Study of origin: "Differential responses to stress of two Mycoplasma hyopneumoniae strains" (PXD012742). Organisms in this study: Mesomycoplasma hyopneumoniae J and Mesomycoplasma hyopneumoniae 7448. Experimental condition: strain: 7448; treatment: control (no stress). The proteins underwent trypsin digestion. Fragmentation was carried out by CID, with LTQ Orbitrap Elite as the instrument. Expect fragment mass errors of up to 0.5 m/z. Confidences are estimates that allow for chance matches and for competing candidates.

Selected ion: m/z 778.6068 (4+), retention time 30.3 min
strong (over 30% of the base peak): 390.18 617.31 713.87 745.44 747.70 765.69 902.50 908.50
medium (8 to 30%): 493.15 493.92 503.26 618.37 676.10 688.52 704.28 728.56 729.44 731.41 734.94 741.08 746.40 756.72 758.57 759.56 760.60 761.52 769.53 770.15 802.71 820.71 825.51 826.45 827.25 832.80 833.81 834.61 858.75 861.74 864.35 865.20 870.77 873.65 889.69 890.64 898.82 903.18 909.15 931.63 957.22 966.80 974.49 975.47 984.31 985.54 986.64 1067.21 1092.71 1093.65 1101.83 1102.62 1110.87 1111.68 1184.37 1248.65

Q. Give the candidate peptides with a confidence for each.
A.
1) ENISKDFDYGFENEKDSNSFQNISQR [99%]

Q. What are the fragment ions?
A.
390.18  y3+
503.26  y4+
617.31  y5+
745.44  y6+
746.40  y6+ 13C
909.15  b15++
966.80  b16++
1067.21  b18++
1093.65  y9+
1184.37  b20++

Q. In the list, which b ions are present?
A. b15, b16, b18 and b20.

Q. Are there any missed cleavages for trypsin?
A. The peptide has 2, after K5 and K15.

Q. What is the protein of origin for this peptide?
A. Transcription termination/antitermination protein NusA (nusA, Q4A9A1, Mesomycoplasma hyopneumoniae), residues 492 to 517.

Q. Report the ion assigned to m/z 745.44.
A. m/z 745.44 = y6+; the last 6 residues (QNISQR), charge 1+.